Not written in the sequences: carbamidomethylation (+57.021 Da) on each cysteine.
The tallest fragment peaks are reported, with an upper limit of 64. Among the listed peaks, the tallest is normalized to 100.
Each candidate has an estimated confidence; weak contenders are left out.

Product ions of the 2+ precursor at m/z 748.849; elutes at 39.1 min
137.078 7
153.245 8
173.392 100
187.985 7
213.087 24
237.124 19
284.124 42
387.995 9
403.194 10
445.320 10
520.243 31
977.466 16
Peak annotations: y2 at 237.124, y5 at 520.243, b9 at 977.466, internal PDA at 284.124
Top candidate: QVEEGASYIPDAFA (confidence 60%)

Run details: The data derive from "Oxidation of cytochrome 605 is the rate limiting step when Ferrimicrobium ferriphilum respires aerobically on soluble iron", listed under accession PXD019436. Species of origin: Ferrimicrobium acidiphilum DSM 19497. Proteins were cut into peptides with trypsin. Acquisition: HCD on Orbitrap Fusion.